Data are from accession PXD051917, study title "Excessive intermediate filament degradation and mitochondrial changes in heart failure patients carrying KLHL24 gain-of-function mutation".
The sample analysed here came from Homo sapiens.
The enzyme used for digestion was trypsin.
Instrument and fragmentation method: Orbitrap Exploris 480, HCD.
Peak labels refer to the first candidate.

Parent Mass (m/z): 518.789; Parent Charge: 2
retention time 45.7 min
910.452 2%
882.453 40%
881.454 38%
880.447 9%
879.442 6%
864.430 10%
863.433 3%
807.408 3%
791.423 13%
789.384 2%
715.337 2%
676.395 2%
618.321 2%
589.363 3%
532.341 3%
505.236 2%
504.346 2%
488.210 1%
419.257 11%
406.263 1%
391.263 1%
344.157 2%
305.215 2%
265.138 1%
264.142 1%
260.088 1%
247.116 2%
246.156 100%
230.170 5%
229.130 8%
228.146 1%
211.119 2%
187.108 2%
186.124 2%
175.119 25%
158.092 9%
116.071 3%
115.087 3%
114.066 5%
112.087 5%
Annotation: y2 246.156 | y1 175.119 | b5 791.423 | b1 419.257 | y1-NH3 158.092 | y2-NH3 229.130 | R-NH3 immonium 112.087 | b2 532.341 | b3 589.363 | cleaved tag 305.215 | y5 505.236 | y6 618.321 | b4 676.395 | y3-NH3 344.157 | a2 504.346 | a1 391.263 | int GSD 260.088 | y5-NH3 488.210 | y2-H2O 228.146
Best candidate: [TMTpro]-NLGSDAR - 99%
Formula: C36[13C]7H74N12[15N]2O15 | Calculated mass: 1035.5634 Da | Bonds covered: 6 of 6 | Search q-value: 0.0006 | Protein match: Titin (TTN, Q8WZ42) | Taxon: Homo sapiens